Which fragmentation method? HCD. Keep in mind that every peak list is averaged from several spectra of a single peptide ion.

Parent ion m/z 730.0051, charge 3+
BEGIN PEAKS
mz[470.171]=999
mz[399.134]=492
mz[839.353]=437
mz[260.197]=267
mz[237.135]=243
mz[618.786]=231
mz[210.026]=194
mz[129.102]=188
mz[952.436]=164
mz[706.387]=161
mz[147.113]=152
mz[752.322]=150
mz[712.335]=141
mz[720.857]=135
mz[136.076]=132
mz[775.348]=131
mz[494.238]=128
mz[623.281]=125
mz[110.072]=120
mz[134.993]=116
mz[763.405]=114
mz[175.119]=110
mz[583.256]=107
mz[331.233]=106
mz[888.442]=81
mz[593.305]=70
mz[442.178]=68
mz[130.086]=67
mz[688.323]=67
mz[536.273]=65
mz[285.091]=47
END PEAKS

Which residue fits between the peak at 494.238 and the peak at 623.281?
The peaks are 129.043 apart, matching glutamate (E) with residue mass 129.043.

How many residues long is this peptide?
The peptide is 20 residues long.

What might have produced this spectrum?
VHLADGLGPDNM(+15.99)LSEEAM(+15.99)TR
Match confidence: 99%

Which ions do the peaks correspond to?
175.119 is y1 +R; 494.238 is y4 +AM(+15.99)T; 623.281 is y5 +E; 752.322 is y6 +E; 839.353 is y7 +S; 952.436 is y8 +L; 237.135 is b2 +VH; 593.305 is b6; 706.387 is b7 +L; 763.405 is b8 +G; 618.786 is b12 2+; 688.323 is y6-CH4SO; 775.348 is y7-CH4SO; 888.442 is y8-CH4SO; 110.072 is Imm-H

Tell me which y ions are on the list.
y1, y4, y5, y6, y7 and y8.

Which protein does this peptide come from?
Exopolyphosphatase (ppx, P0AFL6), residues 45 to 64.

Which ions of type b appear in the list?
b2, b6, b7, b8 and b12.

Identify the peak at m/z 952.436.
Peak m/z 952.436 -> y8: the last 8 residues (LSEEAMTR), charge 1+.